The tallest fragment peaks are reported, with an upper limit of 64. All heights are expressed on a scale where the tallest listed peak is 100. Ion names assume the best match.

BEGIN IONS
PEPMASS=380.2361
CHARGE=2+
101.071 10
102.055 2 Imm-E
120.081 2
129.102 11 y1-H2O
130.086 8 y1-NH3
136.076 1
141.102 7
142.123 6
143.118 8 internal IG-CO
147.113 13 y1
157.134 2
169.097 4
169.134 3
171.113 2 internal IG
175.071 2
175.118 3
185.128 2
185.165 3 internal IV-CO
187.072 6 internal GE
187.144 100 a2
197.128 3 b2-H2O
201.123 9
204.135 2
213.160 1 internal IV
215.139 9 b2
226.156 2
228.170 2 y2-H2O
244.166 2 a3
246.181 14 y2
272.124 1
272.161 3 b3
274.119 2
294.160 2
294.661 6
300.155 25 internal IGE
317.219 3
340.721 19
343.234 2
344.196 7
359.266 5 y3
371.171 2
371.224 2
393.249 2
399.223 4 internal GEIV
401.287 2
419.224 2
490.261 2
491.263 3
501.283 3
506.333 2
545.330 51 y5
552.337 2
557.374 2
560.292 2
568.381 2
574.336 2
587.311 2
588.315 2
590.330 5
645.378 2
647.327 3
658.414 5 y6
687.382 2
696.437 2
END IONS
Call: TIGEIVK
Confidence in the match: 0.99
Not ruled out: none close
Precursor error: +5.1 ppm
Bond coverage: 6 of 6
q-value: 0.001
Species: Burkholderia thailandensis
Measured neutral mass: 758.458 Da

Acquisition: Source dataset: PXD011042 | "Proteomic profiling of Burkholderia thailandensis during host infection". The study covers Homo sapiens and Burkholderia thailandensis. Experimental condition: extract: total lysate (input); fraction: gel band 10. Protease used: trypsin. The instrument was Q Exactive.